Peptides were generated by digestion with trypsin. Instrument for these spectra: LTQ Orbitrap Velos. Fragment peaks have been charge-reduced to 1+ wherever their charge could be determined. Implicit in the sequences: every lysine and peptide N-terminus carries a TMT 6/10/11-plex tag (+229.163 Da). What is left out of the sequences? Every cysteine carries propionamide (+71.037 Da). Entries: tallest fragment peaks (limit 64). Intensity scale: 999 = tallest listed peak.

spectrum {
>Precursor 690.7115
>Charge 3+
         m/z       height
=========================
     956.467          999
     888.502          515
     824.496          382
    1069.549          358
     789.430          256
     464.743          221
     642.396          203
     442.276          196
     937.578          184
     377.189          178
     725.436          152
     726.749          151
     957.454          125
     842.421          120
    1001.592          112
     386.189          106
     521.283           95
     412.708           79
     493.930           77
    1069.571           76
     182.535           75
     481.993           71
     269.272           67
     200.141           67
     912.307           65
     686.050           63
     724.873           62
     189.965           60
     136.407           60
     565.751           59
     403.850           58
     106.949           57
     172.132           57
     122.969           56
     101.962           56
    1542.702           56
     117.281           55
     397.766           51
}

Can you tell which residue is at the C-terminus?
That is arginine (R).

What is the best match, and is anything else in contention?
EHSSTANIIVM(+15.99)SLPVAR
Chance of being right: 99%

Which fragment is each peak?
377.189 [b5-H2O++], 412.708 [b6-H2O++], 442.276 [y4+], 642.396 [y6+], 725.436 [y7-CH4SO+], 789.430 [y7+], 824.496 [y8-CH4SO+], 842.421 [b6+], 888.502 [y8+], 937.578 [y9-CH4SO+], 956.467 [b7+], 1001.592 [y9+], 1069.549 [b8+]

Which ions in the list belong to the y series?
y4, y6, y7, y8 and y9.

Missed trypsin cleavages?
It has none.